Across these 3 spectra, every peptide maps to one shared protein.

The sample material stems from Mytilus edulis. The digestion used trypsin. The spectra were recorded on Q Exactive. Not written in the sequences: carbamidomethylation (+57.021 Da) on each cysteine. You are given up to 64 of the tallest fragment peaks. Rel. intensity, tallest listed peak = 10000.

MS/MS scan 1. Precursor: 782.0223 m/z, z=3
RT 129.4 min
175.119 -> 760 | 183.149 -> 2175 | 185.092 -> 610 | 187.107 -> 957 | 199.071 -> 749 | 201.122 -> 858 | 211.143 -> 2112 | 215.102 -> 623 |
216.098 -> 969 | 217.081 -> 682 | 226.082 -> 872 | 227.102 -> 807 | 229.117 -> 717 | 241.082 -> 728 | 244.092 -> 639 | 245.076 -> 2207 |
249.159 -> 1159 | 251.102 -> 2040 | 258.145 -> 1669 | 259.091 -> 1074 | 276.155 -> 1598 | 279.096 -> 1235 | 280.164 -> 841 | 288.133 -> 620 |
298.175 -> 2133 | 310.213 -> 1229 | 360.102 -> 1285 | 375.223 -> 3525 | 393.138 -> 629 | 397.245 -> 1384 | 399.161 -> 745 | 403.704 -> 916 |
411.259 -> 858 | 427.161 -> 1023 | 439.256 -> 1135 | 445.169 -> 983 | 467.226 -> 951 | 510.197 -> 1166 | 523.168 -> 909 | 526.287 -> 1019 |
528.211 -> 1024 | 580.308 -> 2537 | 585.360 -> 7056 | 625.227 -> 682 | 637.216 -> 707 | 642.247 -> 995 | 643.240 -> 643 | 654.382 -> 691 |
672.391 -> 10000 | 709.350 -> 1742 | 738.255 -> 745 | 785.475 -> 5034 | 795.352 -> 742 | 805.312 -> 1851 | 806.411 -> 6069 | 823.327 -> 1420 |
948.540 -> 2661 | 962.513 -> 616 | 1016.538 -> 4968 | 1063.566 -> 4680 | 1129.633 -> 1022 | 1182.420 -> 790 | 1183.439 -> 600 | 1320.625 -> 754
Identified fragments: 276.16 y2; 375.22 y3; 585.36 y5; 672.39 y6; 785.48 y7; 948.54 y8; 1063.57 y9; 259.09 b2; 445.17 b3; 823.33 b6; 1182.42 b9; 258.15 y2-H2O; 654.38 y6-H2O; 241.08 b2-H2O; 427.16 b3-H2O; 528.21 b4-H2O; 642.25 b5-H2O; 643.24 b5-NH3; 805.31 b6-H2O; 183.15 PI-CO internal; 185.09 SP internal; 187.11 DV-CO internal; 201.12 LS internal; 211.14 PI internal; 215.10 DV internal; 216.10 TN internal; 217.08 DE-CO internal; 229.12 VE internal; 245.08 DE internal; 251.10 YD-CO internal; 279.10 YD internal; 280.16 LSP-H2O internal; 288.13 WT internal; 298.18 LSP internal; 310.21 PIV internal; 360.10 DED internal; 393.14 NYD internal; 397.25 SPIV internal; 411.26 LSPI internal; 439.26 PIVE internal; 523.17 YDED internal
Peptide: EEWTNYDEDVDYLSPIVEK
Confidence in the match: 99%

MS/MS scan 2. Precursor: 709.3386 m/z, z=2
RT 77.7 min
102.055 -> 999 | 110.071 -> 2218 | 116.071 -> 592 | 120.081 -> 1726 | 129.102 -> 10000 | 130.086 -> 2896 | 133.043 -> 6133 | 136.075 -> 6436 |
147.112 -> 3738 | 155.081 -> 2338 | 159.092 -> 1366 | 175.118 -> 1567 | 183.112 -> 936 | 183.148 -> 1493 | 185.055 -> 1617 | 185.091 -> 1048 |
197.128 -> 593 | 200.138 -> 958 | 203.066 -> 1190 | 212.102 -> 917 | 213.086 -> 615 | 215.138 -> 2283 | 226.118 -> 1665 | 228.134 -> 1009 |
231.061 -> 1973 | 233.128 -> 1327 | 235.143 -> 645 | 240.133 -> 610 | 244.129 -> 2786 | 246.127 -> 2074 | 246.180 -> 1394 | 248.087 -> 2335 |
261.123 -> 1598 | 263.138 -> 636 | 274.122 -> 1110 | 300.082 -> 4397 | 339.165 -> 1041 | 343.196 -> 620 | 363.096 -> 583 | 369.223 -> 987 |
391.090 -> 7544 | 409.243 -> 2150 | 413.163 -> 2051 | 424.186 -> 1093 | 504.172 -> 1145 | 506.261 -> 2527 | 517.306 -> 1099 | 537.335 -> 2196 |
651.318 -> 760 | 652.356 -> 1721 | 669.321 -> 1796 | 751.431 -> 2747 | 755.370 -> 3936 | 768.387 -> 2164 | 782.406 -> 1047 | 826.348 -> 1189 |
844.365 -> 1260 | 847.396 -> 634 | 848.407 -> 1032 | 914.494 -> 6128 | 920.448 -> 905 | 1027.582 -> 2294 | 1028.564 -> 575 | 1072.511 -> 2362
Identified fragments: 147.11 y1; 246.18 y2; 409.24 y3; 537.34 y4; 751.43 y6; 914.49 y7; 1027.58 y8; 231.06 b2; 391.09 b3; 504.17 b4; 129.10 y1-H2O; 130.09 y1-NH3; 203.07 a2; 363.10 a3; 343.20 VDK internal; 506.26 YVDK internal; 133.04 immonium C(cam); 136.08 immonium Y
Peptide: DDCLYVDKYVK
Confidence in the match: 99%

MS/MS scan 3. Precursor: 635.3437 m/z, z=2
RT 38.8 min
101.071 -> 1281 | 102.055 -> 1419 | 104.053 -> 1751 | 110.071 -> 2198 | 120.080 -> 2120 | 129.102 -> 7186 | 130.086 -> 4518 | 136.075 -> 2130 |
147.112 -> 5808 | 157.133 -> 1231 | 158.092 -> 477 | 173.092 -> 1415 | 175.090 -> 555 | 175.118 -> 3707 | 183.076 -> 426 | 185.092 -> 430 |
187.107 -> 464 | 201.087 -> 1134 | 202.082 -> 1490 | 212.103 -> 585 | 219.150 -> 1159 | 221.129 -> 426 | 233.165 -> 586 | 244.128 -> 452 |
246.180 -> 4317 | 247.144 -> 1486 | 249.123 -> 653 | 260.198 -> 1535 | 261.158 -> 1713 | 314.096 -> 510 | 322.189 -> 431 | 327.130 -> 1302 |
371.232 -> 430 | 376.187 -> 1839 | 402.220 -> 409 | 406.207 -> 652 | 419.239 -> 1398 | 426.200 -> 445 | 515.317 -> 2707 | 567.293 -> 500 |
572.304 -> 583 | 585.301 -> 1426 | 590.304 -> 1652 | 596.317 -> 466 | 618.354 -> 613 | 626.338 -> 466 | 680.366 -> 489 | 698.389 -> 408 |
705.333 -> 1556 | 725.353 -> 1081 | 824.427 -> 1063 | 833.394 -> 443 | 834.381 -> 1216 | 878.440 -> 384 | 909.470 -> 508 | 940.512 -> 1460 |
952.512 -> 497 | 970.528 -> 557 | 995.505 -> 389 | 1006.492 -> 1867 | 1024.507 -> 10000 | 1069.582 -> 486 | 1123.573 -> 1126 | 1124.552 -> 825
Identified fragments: 147.11 y1; 246.18 y2; 572.30 y5; 970.53 y8; 1069.58 y9; 201.09 b2; 585.30 b5; 698.39 b6; 909.47 b8; 1024.51 b9; 1123.57 b10; 129.10 y1-H2O; 130.09 y1-NH3; 952.51 y8-H2O; 183.08 b2-H2O; 567.29 b5-H2O; 680.37 b6-H2O; 1006.49 b9-H2O; 102.06 a1; 173.09 a2; 626.34 p-H2O 2+; 212.10 PN internal; 327.13 PND internal; 426.20 PNDV internal
Peptide: EAVERLPNDVK
Confidence in the match: 99%

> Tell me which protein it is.
Cytochrome b-c1 complex subunit 7 (C3S6, B6CMP8).

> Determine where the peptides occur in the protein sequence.
DDCLYVDKYVK (29-39), EAVERLPNDVK (40-50), EEWTNYDEDVDYLSPIVEK (73-91).

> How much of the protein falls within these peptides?
Coverage = 41/130 residues = 32%.